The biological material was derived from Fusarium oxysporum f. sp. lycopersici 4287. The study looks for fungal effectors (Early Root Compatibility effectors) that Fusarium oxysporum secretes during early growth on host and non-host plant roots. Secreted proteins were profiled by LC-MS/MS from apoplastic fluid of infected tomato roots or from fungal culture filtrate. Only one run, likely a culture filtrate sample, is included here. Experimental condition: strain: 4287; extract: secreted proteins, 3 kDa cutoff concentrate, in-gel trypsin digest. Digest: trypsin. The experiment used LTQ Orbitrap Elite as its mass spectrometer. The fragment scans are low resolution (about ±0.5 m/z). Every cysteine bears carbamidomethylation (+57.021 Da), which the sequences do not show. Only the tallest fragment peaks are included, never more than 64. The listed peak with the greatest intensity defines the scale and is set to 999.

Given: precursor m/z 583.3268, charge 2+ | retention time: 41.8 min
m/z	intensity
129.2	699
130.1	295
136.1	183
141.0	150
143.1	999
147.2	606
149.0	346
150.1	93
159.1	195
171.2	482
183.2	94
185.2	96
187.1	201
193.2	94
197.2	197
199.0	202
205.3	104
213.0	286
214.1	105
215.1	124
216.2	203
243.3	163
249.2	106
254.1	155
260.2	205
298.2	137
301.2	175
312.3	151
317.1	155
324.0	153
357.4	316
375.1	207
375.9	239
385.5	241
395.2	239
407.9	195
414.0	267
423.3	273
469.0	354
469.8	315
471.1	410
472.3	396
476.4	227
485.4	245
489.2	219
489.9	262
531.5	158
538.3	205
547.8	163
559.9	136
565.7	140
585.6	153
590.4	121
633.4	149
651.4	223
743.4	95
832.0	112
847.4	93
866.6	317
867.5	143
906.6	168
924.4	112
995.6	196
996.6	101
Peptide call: GLESKLDYIK
P(correct): 0.99
Mods: none
Elemental formula: C53H88N12O17
Precursor error: +0.0 ppm
Source protein: Alpha-amylase (FOXG_16920, A0A0J9WA39)
Observed mass: 1164.639 Da
Residues whose order the peaks leave open: G1-L2, S4-K5
Fragment annotation: y1-H2O 129.2, imm(Y) 136.1, a2 143.1, y1 147.2, b2 171.2, y2 260.2, y3 423.3, y4 538.3, y5-H2O 633.4, y5 651.4, b7 743.4, y7 866.6, y7 iso1 867.5, b8 906.6, y8 995.6, y8 iso1 996.6